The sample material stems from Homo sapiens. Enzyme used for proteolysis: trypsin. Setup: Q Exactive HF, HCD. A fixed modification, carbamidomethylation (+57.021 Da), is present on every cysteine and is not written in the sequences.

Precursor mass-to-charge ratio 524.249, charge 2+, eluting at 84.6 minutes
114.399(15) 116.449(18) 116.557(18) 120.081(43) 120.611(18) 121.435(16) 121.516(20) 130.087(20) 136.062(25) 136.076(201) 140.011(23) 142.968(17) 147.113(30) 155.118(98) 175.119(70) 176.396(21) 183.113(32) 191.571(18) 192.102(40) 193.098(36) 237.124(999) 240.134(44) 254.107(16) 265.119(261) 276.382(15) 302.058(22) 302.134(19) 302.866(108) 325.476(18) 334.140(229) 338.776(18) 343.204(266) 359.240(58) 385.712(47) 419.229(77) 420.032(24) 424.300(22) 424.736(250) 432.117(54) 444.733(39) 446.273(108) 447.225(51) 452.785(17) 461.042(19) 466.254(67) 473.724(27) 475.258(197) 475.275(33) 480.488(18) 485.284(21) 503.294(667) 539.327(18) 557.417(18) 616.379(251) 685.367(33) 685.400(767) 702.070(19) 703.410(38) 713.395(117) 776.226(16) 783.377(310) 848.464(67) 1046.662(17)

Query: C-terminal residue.
Residue: arginine (R).

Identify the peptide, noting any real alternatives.
- TYS[Phospho]LGSALR | 0.99

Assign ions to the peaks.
[(175.12, "y1"), (359.24, "y3"), (446.27, "y4"), (503.29, "y5"), (616.38, "y6"), (783.38, "y7"), (473.72, "y8 2+"), (265.12, "b2"), (432.12, "b3"), (485.28, "y5-H2O"), (685.40, "y7-H3PO4"), (343.20, "y7-H3PO4 2+"), (848.46, "y8-H3PO4"), (424.74, "y8-H3PO4 2+"), (334.14, "b3-H3PO4"), (447.23, "b4-H3PO4"), (237.12, "a2"), (475.26, "precursor-H3PO4 2+"), (136.08, "imm. Y")]

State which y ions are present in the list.
y1, y3, y4, y5, y6, y7 and y8.

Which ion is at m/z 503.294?
The signal at m/z 503.294 corresponds to y5, namely the last 5 residues (GSALR), charge 1+.